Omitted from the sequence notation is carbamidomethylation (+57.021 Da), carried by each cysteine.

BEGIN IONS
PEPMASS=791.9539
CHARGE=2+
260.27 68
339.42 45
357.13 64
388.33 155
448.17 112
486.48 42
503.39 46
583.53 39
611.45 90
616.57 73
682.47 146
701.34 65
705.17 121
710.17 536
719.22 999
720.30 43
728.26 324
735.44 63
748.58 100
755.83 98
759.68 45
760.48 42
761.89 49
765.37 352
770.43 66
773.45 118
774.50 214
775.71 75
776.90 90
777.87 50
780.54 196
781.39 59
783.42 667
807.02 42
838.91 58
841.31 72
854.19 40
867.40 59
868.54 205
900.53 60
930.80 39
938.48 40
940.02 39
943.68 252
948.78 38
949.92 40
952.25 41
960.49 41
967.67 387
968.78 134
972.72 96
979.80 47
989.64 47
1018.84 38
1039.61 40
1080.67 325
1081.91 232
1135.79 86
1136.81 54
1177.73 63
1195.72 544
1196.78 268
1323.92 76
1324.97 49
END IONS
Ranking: no peptide assigned
Neutral mass: 1581.893 Da

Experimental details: The sample was prepared from Mus musculus. Sample conditions: strain: 4T1; material: extracellular vesicles; treatment: vehicle (cremophor); time: 72 h; medium: EV-depleted medium with 5% FBS. Data acquired on LTQ Orbitrap Elite. Fragment m/z values are accurate only to about 0.5.